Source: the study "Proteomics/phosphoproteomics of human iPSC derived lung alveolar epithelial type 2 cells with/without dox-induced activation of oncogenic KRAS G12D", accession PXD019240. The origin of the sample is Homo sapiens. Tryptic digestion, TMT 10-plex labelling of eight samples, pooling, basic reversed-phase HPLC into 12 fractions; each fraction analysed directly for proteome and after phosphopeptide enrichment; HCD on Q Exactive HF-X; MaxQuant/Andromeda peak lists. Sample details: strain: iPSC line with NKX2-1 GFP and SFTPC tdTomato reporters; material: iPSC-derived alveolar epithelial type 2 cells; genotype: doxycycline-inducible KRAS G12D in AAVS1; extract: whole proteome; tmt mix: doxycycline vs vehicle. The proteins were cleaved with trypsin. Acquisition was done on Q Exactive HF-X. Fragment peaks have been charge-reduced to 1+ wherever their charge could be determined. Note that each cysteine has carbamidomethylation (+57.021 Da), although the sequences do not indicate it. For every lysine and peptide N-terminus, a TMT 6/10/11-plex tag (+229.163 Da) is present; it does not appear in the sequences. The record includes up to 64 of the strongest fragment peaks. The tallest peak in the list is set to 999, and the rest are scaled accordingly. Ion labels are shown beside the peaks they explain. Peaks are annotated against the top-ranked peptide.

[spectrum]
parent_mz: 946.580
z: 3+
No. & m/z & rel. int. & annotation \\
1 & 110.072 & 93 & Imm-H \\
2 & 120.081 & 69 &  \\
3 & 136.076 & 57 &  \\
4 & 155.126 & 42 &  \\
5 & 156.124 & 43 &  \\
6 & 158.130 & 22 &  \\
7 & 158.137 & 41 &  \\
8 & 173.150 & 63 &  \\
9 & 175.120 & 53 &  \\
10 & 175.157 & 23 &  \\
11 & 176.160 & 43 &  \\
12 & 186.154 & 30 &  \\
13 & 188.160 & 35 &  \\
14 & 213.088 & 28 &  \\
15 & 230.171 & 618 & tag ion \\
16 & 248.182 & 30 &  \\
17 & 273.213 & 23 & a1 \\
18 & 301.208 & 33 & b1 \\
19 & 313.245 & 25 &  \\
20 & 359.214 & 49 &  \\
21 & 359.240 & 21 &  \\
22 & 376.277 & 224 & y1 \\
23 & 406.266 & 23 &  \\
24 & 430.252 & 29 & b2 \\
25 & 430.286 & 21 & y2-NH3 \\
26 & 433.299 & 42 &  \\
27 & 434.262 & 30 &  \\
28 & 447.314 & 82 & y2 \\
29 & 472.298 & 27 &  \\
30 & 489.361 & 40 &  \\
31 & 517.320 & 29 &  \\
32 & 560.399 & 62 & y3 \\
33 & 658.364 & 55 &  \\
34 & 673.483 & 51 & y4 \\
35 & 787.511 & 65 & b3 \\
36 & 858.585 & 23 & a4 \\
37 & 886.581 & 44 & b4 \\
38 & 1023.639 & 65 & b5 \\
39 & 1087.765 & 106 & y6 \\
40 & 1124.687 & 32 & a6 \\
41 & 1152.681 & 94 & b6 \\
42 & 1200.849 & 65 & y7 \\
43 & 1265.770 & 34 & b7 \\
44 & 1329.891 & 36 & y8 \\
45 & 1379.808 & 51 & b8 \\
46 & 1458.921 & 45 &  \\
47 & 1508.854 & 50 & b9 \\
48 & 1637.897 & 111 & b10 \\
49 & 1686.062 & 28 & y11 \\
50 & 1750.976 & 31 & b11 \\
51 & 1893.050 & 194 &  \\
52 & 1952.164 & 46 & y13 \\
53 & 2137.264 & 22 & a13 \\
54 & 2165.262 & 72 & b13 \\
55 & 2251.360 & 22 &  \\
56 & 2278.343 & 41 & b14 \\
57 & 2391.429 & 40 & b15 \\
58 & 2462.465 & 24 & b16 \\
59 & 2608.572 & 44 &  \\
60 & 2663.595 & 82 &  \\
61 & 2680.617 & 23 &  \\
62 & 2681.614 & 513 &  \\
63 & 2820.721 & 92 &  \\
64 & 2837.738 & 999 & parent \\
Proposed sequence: AEKVHELNEEIGKLLAK [99%]
Molecular formula: C117[13C]16H225N27[15N]4O35
Theoretical neutral mass: 2836.7198 Da
Share of listed intensity explained: 63%
Bond coverage: 15 of 16
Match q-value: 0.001
Species: Homo sapiens
Observed mass: 2836.718 Da